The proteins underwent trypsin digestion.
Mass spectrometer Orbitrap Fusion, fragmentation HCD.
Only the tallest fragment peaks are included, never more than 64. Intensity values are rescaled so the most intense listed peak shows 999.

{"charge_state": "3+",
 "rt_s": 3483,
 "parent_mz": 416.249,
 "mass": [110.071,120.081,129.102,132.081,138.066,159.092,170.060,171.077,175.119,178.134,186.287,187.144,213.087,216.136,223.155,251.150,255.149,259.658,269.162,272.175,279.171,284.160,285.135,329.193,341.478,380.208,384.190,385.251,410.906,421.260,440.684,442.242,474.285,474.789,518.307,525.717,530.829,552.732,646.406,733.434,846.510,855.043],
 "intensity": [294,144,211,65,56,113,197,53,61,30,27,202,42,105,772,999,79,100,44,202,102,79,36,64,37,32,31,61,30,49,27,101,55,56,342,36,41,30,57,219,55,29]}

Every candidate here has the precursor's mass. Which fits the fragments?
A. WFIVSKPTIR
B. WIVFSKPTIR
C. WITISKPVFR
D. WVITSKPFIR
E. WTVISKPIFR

C fits best.

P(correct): 99%
Ion assignments: 120.081 imm(F), 159.092 imm(W), 175.119 y(1), 259.658 y(4)^2, 272.175 a(2), 421.260 y(3), 474.285 y(8)^2, 474.789 y(8)^2 13C, 518.307 y(4), 530.829 y(9)^2, 646.406 y(5), 733.434 y(6), 846.510 y(7)